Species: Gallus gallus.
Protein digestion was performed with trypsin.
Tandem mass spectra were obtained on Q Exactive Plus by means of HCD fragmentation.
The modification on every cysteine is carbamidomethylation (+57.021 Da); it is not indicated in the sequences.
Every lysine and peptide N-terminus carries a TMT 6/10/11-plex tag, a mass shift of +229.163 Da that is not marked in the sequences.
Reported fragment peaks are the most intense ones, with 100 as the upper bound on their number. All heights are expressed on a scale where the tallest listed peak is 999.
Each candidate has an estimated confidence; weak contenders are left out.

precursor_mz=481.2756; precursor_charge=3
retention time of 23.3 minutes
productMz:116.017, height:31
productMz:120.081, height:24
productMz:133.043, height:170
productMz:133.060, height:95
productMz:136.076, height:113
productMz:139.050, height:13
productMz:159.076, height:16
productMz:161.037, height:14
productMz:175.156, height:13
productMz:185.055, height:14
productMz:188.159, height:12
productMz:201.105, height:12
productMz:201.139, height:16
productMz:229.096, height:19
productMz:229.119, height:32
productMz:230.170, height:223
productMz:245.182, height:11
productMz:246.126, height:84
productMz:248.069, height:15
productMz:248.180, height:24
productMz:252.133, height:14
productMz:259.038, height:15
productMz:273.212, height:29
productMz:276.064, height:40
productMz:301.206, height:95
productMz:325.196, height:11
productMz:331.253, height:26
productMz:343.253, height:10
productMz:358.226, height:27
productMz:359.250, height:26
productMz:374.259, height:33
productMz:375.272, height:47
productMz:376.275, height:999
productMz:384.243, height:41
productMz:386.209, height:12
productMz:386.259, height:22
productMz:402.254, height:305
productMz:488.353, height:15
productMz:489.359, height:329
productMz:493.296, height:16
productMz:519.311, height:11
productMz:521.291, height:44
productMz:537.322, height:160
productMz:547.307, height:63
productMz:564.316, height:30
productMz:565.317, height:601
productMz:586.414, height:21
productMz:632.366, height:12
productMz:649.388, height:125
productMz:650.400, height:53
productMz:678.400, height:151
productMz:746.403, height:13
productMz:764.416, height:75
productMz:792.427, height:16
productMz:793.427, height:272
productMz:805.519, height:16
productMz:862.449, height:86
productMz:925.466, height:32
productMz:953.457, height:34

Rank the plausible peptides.
ATYLDCIK
Certainty: high
Not ruled out: none close

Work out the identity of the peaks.
376.275 y1, 489.359 y2, 245.182 y2^2+, 649.388 y3, 325.196 y3^2+, 764.416 y4, 301.206 b1, 402.254 b2, 565.317 b3, 678.400 b4, 793.427 b5, 953.457 b6, 359.250 y1-NH3, 632.366 y3-NH3, 746.403 y4-H2O, 384.243 b2-H2O, 547.307 b3-H2O, 273.212 a1, 374.259 a2, 537.322 a3, 925.466 a6, 229.119 int LD, 248.069 int DC-CO, 276.064 int DC, 133.043 Imm-C(cam), 136.076 Imm-Y, 230.170 cleaved tag

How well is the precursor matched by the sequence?
Referenced to the computed m/z of 481.2757, the error is -0.2 ppm.

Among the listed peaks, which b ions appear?
b1, b2, b3, b4, b5 and b6.

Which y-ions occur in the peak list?
y1, y2, y3 and y4.

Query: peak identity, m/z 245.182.
The peak at m/z 245.182 is the ion y2^2+, which here means the last 2 residues (IK), charge 2+.